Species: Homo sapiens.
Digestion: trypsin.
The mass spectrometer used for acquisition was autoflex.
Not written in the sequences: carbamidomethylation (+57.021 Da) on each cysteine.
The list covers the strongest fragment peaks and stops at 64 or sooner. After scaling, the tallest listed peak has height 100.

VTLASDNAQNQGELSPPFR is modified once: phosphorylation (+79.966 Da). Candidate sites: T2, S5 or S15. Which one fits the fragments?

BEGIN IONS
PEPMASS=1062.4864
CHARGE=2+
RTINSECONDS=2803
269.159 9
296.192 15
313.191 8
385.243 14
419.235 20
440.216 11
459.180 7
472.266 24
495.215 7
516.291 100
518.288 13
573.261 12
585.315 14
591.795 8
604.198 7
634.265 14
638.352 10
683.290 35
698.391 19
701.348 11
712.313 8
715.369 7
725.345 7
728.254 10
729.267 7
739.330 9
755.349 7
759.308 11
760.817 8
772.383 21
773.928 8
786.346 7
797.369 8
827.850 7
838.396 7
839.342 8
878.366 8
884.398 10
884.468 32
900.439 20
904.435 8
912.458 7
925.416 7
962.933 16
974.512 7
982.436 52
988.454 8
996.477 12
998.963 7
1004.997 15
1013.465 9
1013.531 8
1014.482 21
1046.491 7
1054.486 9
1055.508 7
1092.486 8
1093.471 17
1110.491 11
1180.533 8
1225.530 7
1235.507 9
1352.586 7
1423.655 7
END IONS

Site: S15. Peptide: VTLASDNAQNQGELS[Phospho]PPFR. When tested against y5 at 683.290, b8 at 772.383 and y8 at 982.436, the placement at S15 holds and the placement at S5 does not. When tested against y5 at 683.290, b8 at 772.383 and y8 at 982.436, the placement at S15 holds and the placement at T2 does not.

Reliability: 0.99
Labelled peaks:
mz,ion
296.19,b3-H2O
385.24,b4
419.24,y3
516.29,y4
585.32,y5-H3PO4
683.29,y5
698.39,y6-H3PO4
701.35,b7
712.31,y12^2
755.35,b8-NH3
760.82,y13-NH3^2
772.38,b8
884.47,y8-H3PO4
900.44,b9
925.42,y7
982.44,y8
996.48,b10-H2O
1014.48,b10
1092.49,y9-H2O
1093.47,y9-NH3
1110.49,y9
1352.59,y11